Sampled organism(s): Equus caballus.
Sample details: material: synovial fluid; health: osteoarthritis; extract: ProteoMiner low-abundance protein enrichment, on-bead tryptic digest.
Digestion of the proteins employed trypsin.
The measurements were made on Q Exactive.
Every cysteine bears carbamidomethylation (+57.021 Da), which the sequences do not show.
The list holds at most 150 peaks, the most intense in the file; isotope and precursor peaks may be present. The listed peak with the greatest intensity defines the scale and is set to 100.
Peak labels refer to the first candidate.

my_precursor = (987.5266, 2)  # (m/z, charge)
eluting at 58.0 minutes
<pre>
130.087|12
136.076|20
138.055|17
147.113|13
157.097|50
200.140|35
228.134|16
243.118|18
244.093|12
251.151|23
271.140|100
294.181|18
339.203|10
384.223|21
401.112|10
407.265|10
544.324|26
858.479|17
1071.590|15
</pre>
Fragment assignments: y(1) at 147.113, y(2) at 294.181, y(3) at 407.265, y(4) at 544.324, y(7) at 858.479, y(9) at 1071.590, b(2) at 157.097, b(3) at 271.140, b(4) at 384.223, y(1)-NH3 at 130.087, int. NL-CO at 200.140, int. NL at 228.134, int. QD at 244.093, int. HL at 251.151, imm Y at 136.076
Interpretation: GVNLQDYLNVTNVHLFK
Probability correct: 99%
PTMs: none
Chemical formula: C90H140N24O26
Mass error: +0.8 ppm
Protein: Coagulation factor XIII A chain (F13A1, F6UZI2)
Position in protein: 39-55
Protein's organism: Equus caballus
Neutral mass: 1973.039 Da